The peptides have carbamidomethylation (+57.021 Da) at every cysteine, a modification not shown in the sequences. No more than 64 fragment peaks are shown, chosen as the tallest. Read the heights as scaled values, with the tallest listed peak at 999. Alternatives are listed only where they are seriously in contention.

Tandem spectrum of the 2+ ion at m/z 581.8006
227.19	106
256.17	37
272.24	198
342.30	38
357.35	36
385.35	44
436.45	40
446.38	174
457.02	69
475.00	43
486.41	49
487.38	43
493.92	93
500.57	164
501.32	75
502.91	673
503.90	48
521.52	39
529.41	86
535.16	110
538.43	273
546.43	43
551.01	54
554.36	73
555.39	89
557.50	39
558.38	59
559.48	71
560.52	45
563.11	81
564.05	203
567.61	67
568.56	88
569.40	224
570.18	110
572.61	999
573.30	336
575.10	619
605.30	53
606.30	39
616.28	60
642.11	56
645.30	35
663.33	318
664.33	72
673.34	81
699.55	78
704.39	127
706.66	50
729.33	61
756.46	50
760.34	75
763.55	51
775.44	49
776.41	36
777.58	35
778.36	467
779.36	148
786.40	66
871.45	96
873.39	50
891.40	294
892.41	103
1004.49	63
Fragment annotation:
535.16  y(5)
663.33  y(6)
778.36  y(7)
891.40  y(8)
446.38  y(8)^2
1004.49  y(9)
502.91  y(9)^2
538.43  y(10)^2
272.24  b(3)
385.35  b(4)
756.46  b(7)
871.45  b(8)
645.30  y(6)-H2O
760.34  y(7)-H2O
873.39  y(8)-H2O
493.92  y(9)-H2O^2
357.35  a(4)
529.41  b(10)^2 or y(10)-H2O^2
572.61  precursor-H2O^2
664.33  y(6)+i
779.36  y(7)+i
892.41  y(8)+i
Assignment: SALLDKKDEGS
Estimated confidence: very strong
PTMs: none
Precursor error: -0.9 ppm
Cleavages seen: 8 of 10
Measured neutral mass: 1161.587 Da

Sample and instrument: Species: Magallana gigas. Recorded for this sample: material: gill mitochondria; extract: phosphoprotein-enriched mitochondrial proteins. The peptides come from proteins digested with trypsin. Fragment masses are of low resolution, good to about 0.5 m/z.